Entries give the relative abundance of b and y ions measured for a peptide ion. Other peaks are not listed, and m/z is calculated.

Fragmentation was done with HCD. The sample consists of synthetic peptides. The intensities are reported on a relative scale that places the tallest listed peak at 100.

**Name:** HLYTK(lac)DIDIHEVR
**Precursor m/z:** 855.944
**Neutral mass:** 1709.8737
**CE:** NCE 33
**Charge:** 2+
MZ|Relative [%]|assignment
175.119|10.6|y1+
251.150|83.1|b2+
274.187|14.9|y2+
403.230|3.6|y3+
414.214|11.4|b3+
515.261|2.4|b4+
540.289|12.5|y4+
598.817|1.3|y9++
649.341|3.3|y10++
653.373|38.3|y5+
715.377|2.4|b5+
719.354|1.4|b11++
730.873|3.6|y11++
768.400|12.1|y6+
787.415|3.7|y12++
830.404|6.9|b6+
881.484|22.5|y7+
943.488|1.9|b7+
996.511|23.1|y8+
1058.515|9.5|b8+
1171.599|4.2|b9+
1196.627|17.3|y9+
1297.675|40.0|y10+
1308.658|2.1|b10+
1437.701|3.0|b11+
1460.738|100.0|y11+
1536.769|1.0|b12+
1573.822|16.5|y12+

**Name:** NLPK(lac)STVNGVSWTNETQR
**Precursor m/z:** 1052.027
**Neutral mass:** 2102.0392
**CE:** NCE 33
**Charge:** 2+
MZ|Relative [%]|assignment
175.119|42.6|y1+
228.134|10.1|b2+
325.187|5.6|b3+
404.225|13.8|y3+
533.268|9.4|y4+
585.312|7.9|b11++
647.311|15.1|y5+
748.358|28.6|y6+
926.494|6.8|b8+
934.438|27.0|y7+
938.463|26.0|y16++
1021.470|96.8|y8+
1120.538|15.7|y9+
1177.560|65.0|y10+
1291.603|100.0|y11+
1390.671|39.8|y12+
1491.719|30.3|y13+
1578.751|71.8|y14+
1875.920|16.2|y16+

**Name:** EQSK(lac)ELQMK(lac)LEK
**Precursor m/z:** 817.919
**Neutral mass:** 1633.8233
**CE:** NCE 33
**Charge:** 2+
MZ|Relative [%]|assignment
147.113|74.2|y1+
258.108|34.3|b2+
276.155|58.8|y2+
389.239|57.0|y3+
589.356|66.8|y4+
720.396|86.6|y5+
848.455|43.8|y6+
961.539|100.0|y7+
1090.581|92.2|y8+
1290.697|28.6|y9+
1377.729|74.4|y10+

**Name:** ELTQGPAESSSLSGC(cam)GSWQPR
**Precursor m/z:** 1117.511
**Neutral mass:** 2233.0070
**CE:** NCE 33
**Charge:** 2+
MZ|Relative [%]|assignment
175.119|37.6|y1+
243.134|25.7|b2+
272.172|69.6|y2+
400.230|29.6|y3+
586.310|18.4|y4+
673.342|7.7|y5+
730.363|26.7|y6+
826.394|8.8|b8+
853.384|5.7|y16++
890.394|14.4|y7+
947.415|59.0|y8+
1034.447|80.2|y9+
1147.531|30.4|y10+
1234.563|43.1|y11+
1321.595|53.6|y12+
1408.627|100.0|y13+
1537.670|31.2|y14+
1561.680|15.0|b16+
1608.707|8.4|y15+
1705.760|45.3|y16+
1762.781|52.3|y17+

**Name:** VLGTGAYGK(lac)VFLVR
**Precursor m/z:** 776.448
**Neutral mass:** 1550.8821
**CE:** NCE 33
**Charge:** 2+
MZ|Relative [%]|assignment
175.119|26.1|y1+
213.160|29.9|b2+
270.181|12.0|b3+
274.187|10.0|y2+
371.229|3.9|b4+
387.271|11.7|y3+
499.287|1.4|b6+
527.308|5.1|y8++
534.340|25.7|y4+
633.408|28.7|y5+
833.524|15.9|y6+
890.546|94.0|y7+
1053.609|93.3|y8+
1124.646|31.6|y9+
1165.625|1.8|b11+
1181.668|78.0|y10+
1278.709|1.5|b12+
1282.715|16.9|y11+
1339.737|100.0|y12+
1452.821|4.4|y13+

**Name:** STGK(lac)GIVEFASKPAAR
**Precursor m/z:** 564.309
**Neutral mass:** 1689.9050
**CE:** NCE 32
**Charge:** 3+
MZ|Relative [%]|assignment
175.119|12.7|y1+
189.087|29.7|b2+
207.627|1.5|y4++
246.156|1.4|y2+
252.127|0.7|b5++
271.674|0.2|y5++
317.193|2.0|y3+
350.709|6.0|y7++
414.246|74.6|y4+
424.243|20.6|y8++
446.225|4.4|b4+
488.764|16.3|y9++
503.246|2.7|b5+
538.298|26.6|y10++
542.341|9.5|y5+
575.293|1.3|b11++
594.840|10.9|y11++
616.330|4.9|b6+
623.351|100.0|y12++
629.373|29.2|y6+
687.867|0.9|b13++
700.410|30.3|y7+
715.398|1.5|b7+
723.409|11.6|y13++
751.920|24.9|y14++
802.444|2.2|y15++
844.441|1.3|b8+
847.478|34.2|y8+
976.521|22.0|y9+
991.509|0.1|b9+
1075.589|21.1|y10+
1188.674|2.7|y11+
1245.695|7.6|y12+

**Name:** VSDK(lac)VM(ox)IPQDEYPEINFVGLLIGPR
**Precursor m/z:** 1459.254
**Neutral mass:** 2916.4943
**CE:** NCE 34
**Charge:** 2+
MZ|Relative [%]|assignment
175.119|19.5|y1+
329.193|57.5|y3+
442.277|32.2|y4+
502.251|100.0|b4+
555.361|20.9|y5+
601.319|59.2|b5+
725.467|28.1|y7+
748.355|40.9|b6+
1085.647|30.2|y10+
1424.826|62.6|y13+
1587.889|23.5|y14+
1716.932|16.7|y15+